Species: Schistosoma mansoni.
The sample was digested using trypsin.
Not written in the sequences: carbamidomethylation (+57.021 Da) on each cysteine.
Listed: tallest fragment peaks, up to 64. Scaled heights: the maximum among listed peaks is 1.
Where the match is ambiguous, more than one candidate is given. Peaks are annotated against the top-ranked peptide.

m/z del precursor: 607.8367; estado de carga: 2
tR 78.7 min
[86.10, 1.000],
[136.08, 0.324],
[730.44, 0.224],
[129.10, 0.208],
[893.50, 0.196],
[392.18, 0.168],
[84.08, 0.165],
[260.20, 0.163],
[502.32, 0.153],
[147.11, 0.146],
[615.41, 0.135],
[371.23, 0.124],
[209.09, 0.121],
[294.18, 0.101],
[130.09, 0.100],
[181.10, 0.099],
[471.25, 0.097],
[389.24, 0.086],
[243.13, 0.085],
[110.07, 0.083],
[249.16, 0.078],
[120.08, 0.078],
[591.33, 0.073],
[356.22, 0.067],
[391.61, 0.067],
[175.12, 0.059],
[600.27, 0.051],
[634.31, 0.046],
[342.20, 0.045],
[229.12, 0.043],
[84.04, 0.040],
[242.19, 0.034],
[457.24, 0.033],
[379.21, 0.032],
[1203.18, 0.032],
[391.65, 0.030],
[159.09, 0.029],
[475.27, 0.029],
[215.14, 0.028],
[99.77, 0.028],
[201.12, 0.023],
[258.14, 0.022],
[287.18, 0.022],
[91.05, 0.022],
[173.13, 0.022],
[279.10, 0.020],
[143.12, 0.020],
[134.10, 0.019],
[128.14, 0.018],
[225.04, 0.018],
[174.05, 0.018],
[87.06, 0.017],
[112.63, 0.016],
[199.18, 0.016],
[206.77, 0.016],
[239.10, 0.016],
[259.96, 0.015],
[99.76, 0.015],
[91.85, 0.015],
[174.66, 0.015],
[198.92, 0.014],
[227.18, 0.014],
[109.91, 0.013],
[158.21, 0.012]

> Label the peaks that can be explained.
| m/z | ion |
|---|---|
| 86.10 | imm. L/I |
| 136.08 | imm. Y |
| 730.44 | y6 |
| 129.10 | y1-H2O |
| 893.50 | y7 |
| 392.18 | IYD internal |
| 84.08 | imm. K-NH3 |
| 260.20 | y2 |
| 502.32 | y4 |
| 147.11 | y1 |
| 615.41 | y5 |
| 371.23 | y3-H2O |
| 209.09 | b2 |
| 294.18 | a3 |
| 130.09 | y1-NH3 |
| 181.10 | a2 |
| 471.25 | DIIE internal |
| 389.24 | y3 |
| 243.13 | IE internal |
| 356.22 | IIE internal |
| 600.27 | b5 |
| 342.20 | DII internal |
| 229.12 | DI internal |
| 84.04 | a1 |
| 242.19 | y2-H2O |
| 215.14 | IE-CO internal |
| 201.12 | DI-CO internal |
| 279.10 | YD internal |
| 199.18 | II-CO internal |
| 227.18 | II internal |

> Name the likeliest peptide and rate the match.
[Gln->pyro-Glu]-QPIYDIIEIK (confidence 99%)

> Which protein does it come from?
Inosine-5'-monophosphate dehydrogenase (G4V9I5), residues 120 to 129.

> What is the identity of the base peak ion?
m/z 86.10 is identified as imm. L/I, representing the immonium ion of leucine or isoleucine.

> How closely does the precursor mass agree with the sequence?
m/z calculated: 607.8370. Resulting error: -0.5 ppm.